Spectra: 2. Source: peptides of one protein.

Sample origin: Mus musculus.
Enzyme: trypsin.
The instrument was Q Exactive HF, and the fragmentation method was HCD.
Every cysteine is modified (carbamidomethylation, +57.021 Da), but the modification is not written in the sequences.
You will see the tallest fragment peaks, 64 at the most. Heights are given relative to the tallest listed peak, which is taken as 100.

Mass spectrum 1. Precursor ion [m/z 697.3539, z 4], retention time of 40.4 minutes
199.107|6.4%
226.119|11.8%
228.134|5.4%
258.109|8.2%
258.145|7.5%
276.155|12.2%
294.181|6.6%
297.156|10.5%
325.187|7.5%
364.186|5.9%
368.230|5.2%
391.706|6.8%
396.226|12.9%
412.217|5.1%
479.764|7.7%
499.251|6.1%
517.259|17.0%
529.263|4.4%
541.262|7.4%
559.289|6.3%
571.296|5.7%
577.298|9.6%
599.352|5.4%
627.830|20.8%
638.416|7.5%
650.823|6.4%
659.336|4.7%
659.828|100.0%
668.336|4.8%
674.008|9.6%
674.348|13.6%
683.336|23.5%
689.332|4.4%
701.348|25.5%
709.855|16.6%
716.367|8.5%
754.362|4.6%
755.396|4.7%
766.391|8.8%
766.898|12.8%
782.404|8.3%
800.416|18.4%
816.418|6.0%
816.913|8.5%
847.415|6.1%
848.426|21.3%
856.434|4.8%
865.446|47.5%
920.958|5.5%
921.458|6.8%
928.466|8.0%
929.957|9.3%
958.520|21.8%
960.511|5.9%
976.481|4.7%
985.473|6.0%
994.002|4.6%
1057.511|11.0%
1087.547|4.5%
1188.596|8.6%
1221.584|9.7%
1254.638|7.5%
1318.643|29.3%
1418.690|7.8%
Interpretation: KETSAPSVQEPTLTETEPQTKLDEK [99%]
Ion assignments:
  199.107 internal-PT
  226.119 internal-PQ
  228.134 internal-VQ
  258.109 internal-QE
  258.145 b2
  276.155 y2
  391.706 b8-H2O++
  412.217 internal-PSVQ
  479.764 y8++
  499.251 b5-H2O
  517.259 b5
  529.263 b10++
  541.262 internal-PSVQE
  577.298 y15+++
  650.823 y11-NH3++
  659.336 y11++
  683.336 b7-H2O
  701.348 b7
  709.855 y12++
  766.391 y13++
  766.898 y13++ iso1
  782.404 b8-H2O
  800.416 b8
  816.913 y14++
  856.434 y15-H2O++
  865.446 y15++
  920.958 y16-H2O++
  921.458 y16-NH3++
  928.466 b9
  929.957 y16++
  958.520 y8
  985.473 y17-NH3++
  994.002 y17++
  1057.511 b10
  1087.547 y9
  1188.596 y10
  1418.690 y12

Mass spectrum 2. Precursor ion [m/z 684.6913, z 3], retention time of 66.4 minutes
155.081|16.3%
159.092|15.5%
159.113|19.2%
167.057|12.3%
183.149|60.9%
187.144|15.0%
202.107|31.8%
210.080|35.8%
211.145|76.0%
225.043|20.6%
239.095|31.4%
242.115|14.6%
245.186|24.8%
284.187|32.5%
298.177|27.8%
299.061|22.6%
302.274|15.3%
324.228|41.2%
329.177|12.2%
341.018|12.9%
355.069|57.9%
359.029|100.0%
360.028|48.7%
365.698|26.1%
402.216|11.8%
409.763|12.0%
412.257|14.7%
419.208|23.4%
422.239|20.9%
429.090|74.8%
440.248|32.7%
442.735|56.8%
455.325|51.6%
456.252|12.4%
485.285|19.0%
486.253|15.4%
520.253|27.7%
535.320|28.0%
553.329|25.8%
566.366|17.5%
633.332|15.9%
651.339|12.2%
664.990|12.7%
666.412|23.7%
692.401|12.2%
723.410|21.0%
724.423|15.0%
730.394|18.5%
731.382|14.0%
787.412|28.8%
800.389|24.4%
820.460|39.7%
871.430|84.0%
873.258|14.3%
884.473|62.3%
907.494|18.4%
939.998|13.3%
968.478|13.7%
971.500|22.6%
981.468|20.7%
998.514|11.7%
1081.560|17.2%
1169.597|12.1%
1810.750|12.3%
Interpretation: KDEWGLAAPISPGPLTPM[Oxidation]R [99%]
Ion assignments:
  159.092 W immonium
  242.115 internal-SPG
  298.177 internal-PIS
  365.698 y6++
  419.208 y3
  442.735 y8++
  456.252 y4-CH4SO
  486.253 y9++
  520.253 y4
  633.332 y5
  723.410 y7-CH4SO
  730.394 y6
  787.412 y7
  800.389 b7
  871.430 b8
  884.473 y8
  907.494 y9-CH4SO
  968.478 b9
  971.500 y9
  1081.560 b10

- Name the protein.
  Microtubule-associated protein 2 (Map2, P20357).